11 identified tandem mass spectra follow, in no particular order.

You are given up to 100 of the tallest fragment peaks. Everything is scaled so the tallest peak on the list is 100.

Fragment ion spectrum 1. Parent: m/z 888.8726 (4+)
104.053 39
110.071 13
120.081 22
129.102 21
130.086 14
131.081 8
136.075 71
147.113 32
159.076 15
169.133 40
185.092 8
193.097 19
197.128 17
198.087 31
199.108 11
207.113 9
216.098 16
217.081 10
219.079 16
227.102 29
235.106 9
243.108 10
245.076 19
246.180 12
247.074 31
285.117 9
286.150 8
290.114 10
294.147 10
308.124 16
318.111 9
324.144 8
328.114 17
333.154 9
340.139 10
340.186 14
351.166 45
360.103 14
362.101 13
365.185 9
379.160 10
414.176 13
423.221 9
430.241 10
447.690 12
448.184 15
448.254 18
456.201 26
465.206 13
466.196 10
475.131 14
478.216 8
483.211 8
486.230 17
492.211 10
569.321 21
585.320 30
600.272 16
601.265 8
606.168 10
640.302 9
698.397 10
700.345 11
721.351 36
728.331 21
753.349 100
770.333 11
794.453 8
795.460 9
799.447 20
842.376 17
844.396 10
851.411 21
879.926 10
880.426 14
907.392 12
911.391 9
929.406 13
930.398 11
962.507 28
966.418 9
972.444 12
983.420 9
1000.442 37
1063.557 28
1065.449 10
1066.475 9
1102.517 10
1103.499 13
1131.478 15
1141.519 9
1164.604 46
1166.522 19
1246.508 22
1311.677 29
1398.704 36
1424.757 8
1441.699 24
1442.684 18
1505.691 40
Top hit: ERAENQNSAMDMDEDDPVPEITSAHFEEAM(ox)K
Confidence: 99%
Runners-up: -
Fragment assignments: M immonium (104.053); H immonium (110.071); F immonium (120.081); y1-H2O (129.102); y1-NH3 (130.086); y1 (147.113); b4-NH3^2+ (235.106); b2 (286.150); internal-SAM (290.114); y2 (294.147); internal-AMD (318.111); internal-DDP (328.114); internal-PEI (340.186); internal-DED (360.103); internal-DMD (362.101); y3 (365.185); internal-HFE (414.176); internal-PVPE (423.221); b8-H2O^2+ (456.201); b8^2+ (465.206); internal-DEDD (475.131); b4 (486.230); b9-NH3^2+ (492.211); b5 (600.272); y11^2+ (640.302); y13-CH4SO^2+ (721.351); b6 (728.331); y13^2+ (753.349); y6 (770.333); b7 (842.376); y15^2+ (851.411); y7 (907.392); b8-H2O (911.391); b8 (929.406); a9 (972.444); b9-NH3 (983.420); b9 (1000.442); y10-CH4SO (1102.517); b10 (1131.478); y10 (1166.522); b11 (1246.508); y13-CH4SO (1441.699); y13 (1505.691)

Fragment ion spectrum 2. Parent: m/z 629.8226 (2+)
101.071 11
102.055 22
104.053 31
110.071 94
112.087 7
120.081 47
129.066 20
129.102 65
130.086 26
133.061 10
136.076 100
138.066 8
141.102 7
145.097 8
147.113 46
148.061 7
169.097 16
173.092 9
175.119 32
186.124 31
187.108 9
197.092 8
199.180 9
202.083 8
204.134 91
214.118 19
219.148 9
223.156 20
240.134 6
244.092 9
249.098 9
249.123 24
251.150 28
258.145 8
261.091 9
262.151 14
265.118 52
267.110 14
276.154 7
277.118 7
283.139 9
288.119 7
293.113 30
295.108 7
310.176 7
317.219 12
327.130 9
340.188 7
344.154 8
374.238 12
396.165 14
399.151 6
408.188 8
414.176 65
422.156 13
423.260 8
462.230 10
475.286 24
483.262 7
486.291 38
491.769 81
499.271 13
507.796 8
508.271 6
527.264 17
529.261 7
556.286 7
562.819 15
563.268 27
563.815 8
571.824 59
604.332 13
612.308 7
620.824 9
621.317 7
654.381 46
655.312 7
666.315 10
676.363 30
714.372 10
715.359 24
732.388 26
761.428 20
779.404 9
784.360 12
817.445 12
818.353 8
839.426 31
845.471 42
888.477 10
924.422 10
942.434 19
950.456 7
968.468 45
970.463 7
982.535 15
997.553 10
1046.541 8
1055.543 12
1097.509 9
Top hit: FEHLQETGIGK
Confidence: 99%
Runners-up: -
Fragment assignments: Q immonium (101.071); E immonium (102.055); H immonium (110.071); F immonium (120.081); y1-H2O (129.102); y1-NH3 (130.086); y1 (147.113); y2-H2O (186.124); y2-NH3 (187.108); y2 (204.134); a2 (249.123); b2 (277.118); internal-ETG (288.119); y3 (317.219); y4 (374.238); b3-H2O (396.165); b3 (414.176); y5 (475.286); y9-NH3^2+ (483.262); y9^2+ (491.769); b4 (527.264); y10^2+ (556.286); y6 (604.332); precursor-H2O^2+ (620.824); precursor-NH3^2+ (621.317); b5 (655.312); y7-H2O (714.372); y7-NH3 (715.359); y7 (732.388); b6 (784.360); y8 (845.471); b8-H2O (924.422); b8 (942.434); y9 (982.535)

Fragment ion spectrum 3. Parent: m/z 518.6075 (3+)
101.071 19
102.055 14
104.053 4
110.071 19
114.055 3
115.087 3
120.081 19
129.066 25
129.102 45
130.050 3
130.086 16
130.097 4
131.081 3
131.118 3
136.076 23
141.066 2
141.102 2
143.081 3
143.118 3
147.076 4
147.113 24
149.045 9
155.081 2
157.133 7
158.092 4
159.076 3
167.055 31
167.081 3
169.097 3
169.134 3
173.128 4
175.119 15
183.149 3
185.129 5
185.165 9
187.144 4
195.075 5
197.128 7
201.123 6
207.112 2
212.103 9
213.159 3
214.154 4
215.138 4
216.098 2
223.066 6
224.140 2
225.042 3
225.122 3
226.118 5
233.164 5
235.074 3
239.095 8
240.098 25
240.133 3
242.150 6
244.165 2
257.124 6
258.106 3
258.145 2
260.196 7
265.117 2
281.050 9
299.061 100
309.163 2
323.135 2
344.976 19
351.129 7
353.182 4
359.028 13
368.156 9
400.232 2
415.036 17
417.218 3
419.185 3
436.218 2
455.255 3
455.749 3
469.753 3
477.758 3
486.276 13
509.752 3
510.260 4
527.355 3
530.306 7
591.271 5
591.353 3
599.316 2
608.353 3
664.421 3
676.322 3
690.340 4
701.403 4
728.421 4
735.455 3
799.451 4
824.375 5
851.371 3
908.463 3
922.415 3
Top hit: EQQLQQAHAM(ox)LLK
Confidence: 99%
Runners-up: -
Fragment assignments: Q immonium (101.071); a1 (102.055); M immonium (104.053); H immonium (110.071); y1-H2O (129.102); y1-NH3 (130.086); y1 (147.113); y3^2+ (187.144); b2-H2O (240.098); b2 (258.106); y2 (260.196); b3-H2O (368.156); y7^2+ (400.232); y5-CH4SO (527.355); b10^2+ (591.271); y5 (591.353); y7-CH4SO (735.455); y7 (799.451)

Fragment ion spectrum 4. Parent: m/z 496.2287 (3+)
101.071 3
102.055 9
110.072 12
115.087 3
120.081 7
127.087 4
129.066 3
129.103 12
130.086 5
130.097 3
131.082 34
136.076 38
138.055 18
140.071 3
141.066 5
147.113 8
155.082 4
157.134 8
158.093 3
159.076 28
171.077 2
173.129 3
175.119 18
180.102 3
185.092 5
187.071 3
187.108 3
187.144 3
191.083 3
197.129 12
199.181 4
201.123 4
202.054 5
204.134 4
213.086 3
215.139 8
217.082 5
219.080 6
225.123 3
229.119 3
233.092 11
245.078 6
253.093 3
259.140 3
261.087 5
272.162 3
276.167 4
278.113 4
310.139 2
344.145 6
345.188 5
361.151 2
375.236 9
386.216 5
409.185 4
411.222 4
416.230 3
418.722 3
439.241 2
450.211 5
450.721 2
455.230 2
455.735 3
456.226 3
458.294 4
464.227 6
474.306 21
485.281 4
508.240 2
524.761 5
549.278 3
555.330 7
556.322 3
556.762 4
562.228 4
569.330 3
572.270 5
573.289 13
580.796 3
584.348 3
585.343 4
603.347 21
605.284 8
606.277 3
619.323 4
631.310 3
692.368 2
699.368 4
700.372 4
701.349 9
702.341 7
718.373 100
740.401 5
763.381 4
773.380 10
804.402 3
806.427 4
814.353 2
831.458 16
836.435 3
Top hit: YNPPDHDVVAM(ox)GR
Confidence: 99%
Runners-up: -
Fragment assignments: H immonium (110.072); Y immonium (136.076); y1-NH3 (158.093); y1 (175.119); b2-NH3 (261.087); b2 (278.113); y4-CH4SO (386.216); y8-CH4SO^2+ (418.722); y4 (450.211); y8^2+ (450.721); y5-CH4SO (485.281); y9^2+ (508.240); y10-CH4SO^2+ (524.761); y5 (549.278); y10^2+ (556.762); y11-CH4SO^2+ (573.289); y6-CH4SO (584.348); y11^2+ (605.284); y7 (763.381); y8-CH4SO (836.435)

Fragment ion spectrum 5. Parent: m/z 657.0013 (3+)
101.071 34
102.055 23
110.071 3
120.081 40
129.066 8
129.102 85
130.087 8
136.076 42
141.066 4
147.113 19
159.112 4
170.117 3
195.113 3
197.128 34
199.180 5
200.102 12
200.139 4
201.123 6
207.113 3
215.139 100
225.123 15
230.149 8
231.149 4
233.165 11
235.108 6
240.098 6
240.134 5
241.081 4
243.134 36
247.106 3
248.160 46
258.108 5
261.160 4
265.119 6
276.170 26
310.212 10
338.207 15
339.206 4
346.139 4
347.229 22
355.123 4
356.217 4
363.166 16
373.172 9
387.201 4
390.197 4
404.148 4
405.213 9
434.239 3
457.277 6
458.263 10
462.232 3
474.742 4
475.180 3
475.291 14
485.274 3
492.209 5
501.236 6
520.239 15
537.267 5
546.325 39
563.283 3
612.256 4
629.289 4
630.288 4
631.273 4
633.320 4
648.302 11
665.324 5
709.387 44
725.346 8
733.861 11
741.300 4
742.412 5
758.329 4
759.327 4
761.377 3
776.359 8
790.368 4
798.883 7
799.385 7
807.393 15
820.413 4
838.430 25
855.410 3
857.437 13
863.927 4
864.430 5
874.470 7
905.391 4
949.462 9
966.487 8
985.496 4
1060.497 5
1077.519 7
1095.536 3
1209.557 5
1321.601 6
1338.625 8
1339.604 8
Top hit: ELIFKEDQQEYAQVTK
Confidence: 99%
Runners-up: -
Fragment assignments: Q immonium (101.071); a1 (102.055); F immonium (120.081); y1-H2O (129.102); y1-NH3 (130.087); Y immonium (136.076); y1 (147.113); internal-AQ (200.102); internal-VT (201.123); internal-YA-CO (207.113); a2 (215.139); b2-H2O (225.123); y2-H2O (230.149); internal-IF-CO (233.165); internal-YA (235.108); internal-QE-H2O (240.098); b2 (243.134); y2 (248.160); internal-QE (258.108); internal-IF (261.160); internal-FK (276.170); b3-H2O (338.207); y3 (347.229); b3 (356.217); internal-YAQ (363.166); internal-KED (373.172); internal-FKE-H2O (387.201); internal-FKE (405.213); y4-H2O (457.277); y4-NH3 (458.263); internal-YAQV (462.232); y8-H2O^2+ (474.742); y4 (475.291); b4-H2O (485.274); internal-QEYA (492.209); internal-FKED (520.239); y5 (546.325); y6 (709.387); y12-NH3^2+ (725.346); y12^2+ (733.861); b6-H2O (742.412); y13-NH3^2+ (798.883); y13-NH3^2+ isotope (799.385); y13^2+ (807.393); y7-H2O (820.413); y7 (838.430); b7-H2O (857.437); y14^2+ (863.927); y14^2+ isotope (864.430); y8-NH3 (949.462); y8 (966.487); b8-H2O (985.496); y9-NH3 (1077.519); y11-NH3 (1321.601); y11 (1338.625)

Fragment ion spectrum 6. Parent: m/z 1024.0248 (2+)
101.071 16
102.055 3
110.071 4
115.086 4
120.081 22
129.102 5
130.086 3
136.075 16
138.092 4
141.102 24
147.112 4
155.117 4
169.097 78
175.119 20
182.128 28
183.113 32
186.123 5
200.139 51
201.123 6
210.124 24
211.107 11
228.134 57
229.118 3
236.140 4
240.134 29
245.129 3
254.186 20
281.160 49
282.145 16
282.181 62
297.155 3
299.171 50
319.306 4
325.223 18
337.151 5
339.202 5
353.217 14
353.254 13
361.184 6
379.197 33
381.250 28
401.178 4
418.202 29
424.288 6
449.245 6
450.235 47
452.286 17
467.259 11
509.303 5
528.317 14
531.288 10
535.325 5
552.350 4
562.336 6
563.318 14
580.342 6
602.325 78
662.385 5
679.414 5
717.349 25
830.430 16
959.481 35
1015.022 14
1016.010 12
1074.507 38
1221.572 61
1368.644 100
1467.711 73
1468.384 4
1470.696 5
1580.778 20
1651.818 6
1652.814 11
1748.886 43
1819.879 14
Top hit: QVAPAIVFFDEIDAIGGER
Confidence: 99%
Runners-up: -
Fragment assignments: a1 (101.071); E immonium (102.055); F immonium (120.081); internal-AP-CO (141.102); internal-AP (169.097); y1 (175.119); a2 (200.139); internal-ID-CO (201.123); b2-H2O (210.124); b2-NH3 (211.107); b2 (228.134); internal-ID (229.118); internal-APA (240.134); b3-H2O (281.160); b3-NH3 (282.145); internal-PAI (282.181); b3 (299.171); internal-VAPA (339.202); internal-APAI (353.217); y3 (361.184); b4-NH3 (379.197); internal-PAIV (381.250); y4-NH3 (401.178); y4 (418.202); b5-H2O (449.245); b5-NH3 (450.235); b5 (467.259); internal-PAIVF (528.317); y5 (531.288); a6 (552.350); b6-H2O (562.336); b6-NH3 (563.318); b6 (580.342); y6 (602.325); b7-NH3 (662.385); b7 (679.414); y7 (717.349); y8 (830.430); y9 (959.481); precursor-H2O^2+ (1015.022); y10 (1074.507); y11 (1221.572); y12 (1368.644); y13 (1467.711); y14 (1580.778); y15 (1651.818); y15 isotope (1652.814); y16 (1748.886)

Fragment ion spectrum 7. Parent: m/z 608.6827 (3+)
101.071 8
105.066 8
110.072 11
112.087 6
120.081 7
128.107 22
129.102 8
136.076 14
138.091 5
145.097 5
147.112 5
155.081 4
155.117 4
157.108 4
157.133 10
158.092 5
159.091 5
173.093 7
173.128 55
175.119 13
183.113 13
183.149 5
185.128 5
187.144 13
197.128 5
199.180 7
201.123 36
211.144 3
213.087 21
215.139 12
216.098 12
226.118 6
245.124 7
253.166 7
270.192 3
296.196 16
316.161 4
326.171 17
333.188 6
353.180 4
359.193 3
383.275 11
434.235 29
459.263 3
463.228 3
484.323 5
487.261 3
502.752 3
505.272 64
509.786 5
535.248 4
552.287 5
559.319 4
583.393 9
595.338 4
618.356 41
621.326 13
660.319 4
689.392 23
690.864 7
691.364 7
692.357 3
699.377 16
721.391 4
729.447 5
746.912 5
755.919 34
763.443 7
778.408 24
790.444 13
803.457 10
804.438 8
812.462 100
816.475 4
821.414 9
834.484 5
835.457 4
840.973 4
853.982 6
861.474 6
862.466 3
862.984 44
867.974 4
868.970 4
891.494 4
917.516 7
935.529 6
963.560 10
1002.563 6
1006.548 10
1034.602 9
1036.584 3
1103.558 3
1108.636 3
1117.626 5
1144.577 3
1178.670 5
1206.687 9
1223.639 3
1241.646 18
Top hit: VTLIRPPGEATAIATASR
Confidence: 99%
Runners-up: -
Fragment assignments: R-NH3 immonium (112.087); internal-AT-CO (145.097); internal-PG (155.081); y1-H2O (157.108); internal-AI-CO (157.133); y1-NH3 (158.092); internal-AT (173.093); a2 (173.128); y1 (175.119); b2-H2O (183.113); internal-AI (185.128); internal-TL-CO (187.144); internal-TL-H2O (197.128); b2 (201.123); internal-TL (215.139); y2-NH3 (245.124); internal-IR (270.192); b3-H2O (296.196); y3-NH3 (316.161); y3 (333.188); internal-LIR (383.275); y4 (434.235); internal-TLIR (484.323); y5-H2O (487.261); y5 (505.272); b11-H2O^2+ (559.319); b5 (583.393); y6 (618.356); y13^2+ (621.326); y7 (689.392); y14-NH3^2+ (690.864); y14-NH3^2+ isotope (691.364); y14^2+ (699.377); y15-H2O^2+ (746.912); y15^2+ (755.919); y8 (790.444); y16-H2O^2+ (803.457); y16^2+ (812.462); y17-H2O^2+ (853.982); y9 (861.474); y17^2+ (862.984); b9 (963.560); b10 (1034.602); b11-H2O (1117.626); b12 (1206.687); y13-H2O (1223.639); y13 (1241.646)

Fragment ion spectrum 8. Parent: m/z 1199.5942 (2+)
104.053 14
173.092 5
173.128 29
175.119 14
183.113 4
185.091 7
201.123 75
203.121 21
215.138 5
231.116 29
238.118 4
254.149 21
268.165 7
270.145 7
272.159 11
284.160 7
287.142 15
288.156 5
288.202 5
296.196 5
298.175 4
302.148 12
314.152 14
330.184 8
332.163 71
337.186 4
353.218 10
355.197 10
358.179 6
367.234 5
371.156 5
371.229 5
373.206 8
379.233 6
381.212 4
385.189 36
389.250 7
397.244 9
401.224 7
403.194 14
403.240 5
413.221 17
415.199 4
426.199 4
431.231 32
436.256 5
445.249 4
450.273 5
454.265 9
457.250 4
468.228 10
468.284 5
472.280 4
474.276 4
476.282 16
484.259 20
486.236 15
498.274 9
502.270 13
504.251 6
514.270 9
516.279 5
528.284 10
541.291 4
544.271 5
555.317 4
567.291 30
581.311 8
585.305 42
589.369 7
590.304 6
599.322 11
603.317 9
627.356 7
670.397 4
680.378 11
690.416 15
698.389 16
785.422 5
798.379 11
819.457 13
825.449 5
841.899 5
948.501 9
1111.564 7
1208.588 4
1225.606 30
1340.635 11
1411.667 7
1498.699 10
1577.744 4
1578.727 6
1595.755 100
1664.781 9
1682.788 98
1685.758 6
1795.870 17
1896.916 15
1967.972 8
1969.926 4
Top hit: TVMVATISPSADNYEETLSTLR
Confidence: 99%
Runners-up: -
Fragment assignments: M immonium (104.053); internal-AT (173.092); a2 (173.128); y1 (175.119); b2-H2O (183.113); internal-SP (185.091); b2 (201.123); internal-VM-CO (203.121); internal-TI (215.138); internal-VM (231.116); internal-VAT-H2O (254.149); internal-VAT (272.159); y2 (288.202); internal-ISP (298.175); b3-H2O (314.152); internal-VMV (330.184); b3 (332.163); internal-PSAD (371.156); internal-ATIS (373.206); y3 (389.250); internal-VMVA (401.224); a4 (403.240); b4-H2O (413.221); b4 (431.231); a5 (474.276); y4 (476.282); b5-H2O (484.259); b5 (502.270); b6-H2O (585.305); y5 (589.369); b6 (603.317); y6 (690.416); b7-H2O (698.389); b8-H2O (785.422); y14^2+ (798.379); y7 (819.457); y15^2+ (841.899); y8 (948.501); y9 (1111.564); y10-NH3 (1208.588); y10 (1225.606); y11 (1340.635); y12 (1411.667); y13 (1498.699); y14-H2O (1577.744); y14-NH3 (1578.727); y14 (1595.755); y15-H2O (1664.781); y15 (1682.788); y16 (1795.870); y17 (1896.916); y18 (1967.972)

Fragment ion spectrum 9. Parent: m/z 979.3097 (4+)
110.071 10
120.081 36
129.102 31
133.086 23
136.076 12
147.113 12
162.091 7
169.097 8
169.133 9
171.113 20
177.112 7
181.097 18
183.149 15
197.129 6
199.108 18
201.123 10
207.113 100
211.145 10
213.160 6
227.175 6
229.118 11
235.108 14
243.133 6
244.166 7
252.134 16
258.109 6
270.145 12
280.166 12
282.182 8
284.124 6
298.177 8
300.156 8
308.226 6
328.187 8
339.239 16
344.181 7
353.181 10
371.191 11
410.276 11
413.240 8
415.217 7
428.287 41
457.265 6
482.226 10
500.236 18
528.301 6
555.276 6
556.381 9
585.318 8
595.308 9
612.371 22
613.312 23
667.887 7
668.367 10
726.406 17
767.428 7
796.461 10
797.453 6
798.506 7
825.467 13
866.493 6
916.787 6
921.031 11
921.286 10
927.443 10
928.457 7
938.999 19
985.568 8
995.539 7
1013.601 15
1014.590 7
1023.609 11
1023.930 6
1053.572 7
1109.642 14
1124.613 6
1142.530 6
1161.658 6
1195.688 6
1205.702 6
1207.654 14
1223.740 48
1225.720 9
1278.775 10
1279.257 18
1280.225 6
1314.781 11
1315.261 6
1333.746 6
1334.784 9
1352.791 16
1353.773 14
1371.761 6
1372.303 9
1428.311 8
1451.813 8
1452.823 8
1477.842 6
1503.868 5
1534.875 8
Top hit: SFPTATEIIVLDAPLKPAIKEEVVEPLSQELKPALK
Confidence: 90%
Runners-up: -
Fragment assignments: F immonium (120.081); y1-H2O (129.102); y1 (147.113); a2 (207.113); b2 (235.108); internal-PTA-H2O (252.134); internal-PTA (270.145); internal-PLS-H2O (280.166); internal-APL (282.182); internal-DAP (284.124); internal-PLS (298.177); internal-LDA (300.156); internal-VLD (328.187); internal-PLK (339.239); internal-TEI (344.181); internal-QEL-H2O (353.181); internal-QEL (371.191); y4-H2O (410.276); internal-ATEI (415.217); y4 (428.287); internal-TEII (457.265); internal-PTATE (500.236); internal-PLSQE (555.276); y5 (556.381); y11^2+ (612.371); y12-H2O^2+ (667.887); y12-NH3^2+ (668.367); y7 (798.506); y27^3+ (985.568); y9 (1013.601); y20^2+ (1109.642); y11-H2O (1205.702); y11 (1223.740); y23^2+ (1278.775); y12-H2O (1334.784); y12 (1352.791); y25^2+ (1371.761); y26^2+ (1428.311); y27^2+ (1477.842)

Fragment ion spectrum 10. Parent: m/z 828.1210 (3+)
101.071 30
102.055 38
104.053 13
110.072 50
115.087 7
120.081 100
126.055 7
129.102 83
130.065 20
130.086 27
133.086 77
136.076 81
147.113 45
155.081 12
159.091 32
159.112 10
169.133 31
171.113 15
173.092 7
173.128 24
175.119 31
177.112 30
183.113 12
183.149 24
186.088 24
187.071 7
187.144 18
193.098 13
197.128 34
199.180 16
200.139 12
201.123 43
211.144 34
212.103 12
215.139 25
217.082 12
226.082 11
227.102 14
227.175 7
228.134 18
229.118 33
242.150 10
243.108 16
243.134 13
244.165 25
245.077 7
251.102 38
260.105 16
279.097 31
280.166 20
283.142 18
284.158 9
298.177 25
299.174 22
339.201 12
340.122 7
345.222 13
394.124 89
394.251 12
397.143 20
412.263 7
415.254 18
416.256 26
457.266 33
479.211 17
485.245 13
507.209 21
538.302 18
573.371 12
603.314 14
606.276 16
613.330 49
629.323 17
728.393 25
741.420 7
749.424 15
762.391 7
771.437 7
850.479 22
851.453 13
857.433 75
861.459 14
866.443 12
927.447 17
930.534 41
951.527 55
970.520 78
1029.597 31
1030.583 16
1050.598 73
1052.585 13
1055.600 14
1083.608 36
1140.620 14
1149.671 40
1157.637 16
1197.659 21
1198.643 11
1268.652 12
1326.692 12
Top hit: RLTEEVELLNQQVDELANLKK
Confidence: 99%
Runners-up: -
Fragment assignments: Q immonium (101.071); E immonium (102.055); y1-H2O (129.102); y1-NH3 (130.086); y1 (147.113); y5 (573.371); b5 (629.323); b6 (728.393); b7 (857.433); y8 (930.534); b8 (970.520); y9 (1029.597); b9 (1083.608); y10-NH3 (1140.620); y10 (1157.637); b10 (1197.659)

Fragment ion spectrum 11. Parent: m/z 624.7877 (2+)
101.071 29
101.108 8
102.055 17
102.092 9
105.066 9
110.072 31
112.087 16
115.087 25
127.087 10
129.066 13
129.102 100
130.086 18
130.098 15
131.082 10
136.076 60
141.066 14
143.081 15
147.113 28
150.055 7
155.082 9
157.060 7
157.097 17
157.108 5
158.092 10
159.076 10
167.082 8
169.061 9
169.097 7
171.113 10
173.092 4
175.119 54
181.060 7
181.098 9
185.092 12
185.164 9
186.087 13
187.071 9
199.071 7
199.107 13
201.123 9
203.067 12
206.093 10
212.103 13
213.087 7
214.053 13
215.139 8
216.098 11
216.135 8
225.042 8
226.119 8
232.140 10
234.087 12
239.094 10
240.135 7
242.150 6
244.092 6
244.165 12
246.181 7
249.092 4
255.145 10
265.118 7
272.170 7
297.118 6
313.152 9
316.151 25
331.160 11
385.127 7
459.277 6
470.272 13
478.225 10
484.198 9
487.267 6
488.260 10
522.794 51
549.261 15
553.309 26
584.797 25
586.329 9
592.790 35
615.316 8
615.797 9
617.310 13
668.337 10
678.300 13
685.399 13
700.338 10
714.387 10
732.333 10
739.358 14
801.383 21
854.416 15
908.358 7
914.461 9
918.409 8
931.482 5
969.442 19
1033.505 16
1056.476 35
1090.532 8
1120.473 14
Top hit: KSDWDM(ox)PTPR
Confidence: 90%
Runners-up: -
Fragment assignments: a1 (101.108); R-NH3 immonium (112.087); y1-H2O (157.108); y1-NH3 (158.092); y1 (175.119); b2-NH3 (199.107); b2 (216.135); y2-NH3 (255.145); y2 (272.170); b3-H2O (313.152); b3 (331.160); y4 (470.272); y5-CH4SO (553.309); precursor-CH4SO^2+ (592.790); y5 (617.310); y6-CH4SO (668.337); y6 (732.333); y7-CH4SO (854.416); y7 (918.409); y8-CH4SO (969.442); y9-CH4SO (1056.476); y9 (1120.473)

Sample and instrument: Sample organism: Drosophila melanogaster. Peptides were generated by digestion with trypsin. The mass spectrometer used was Q Exactive, with HCD as the fragmentation method.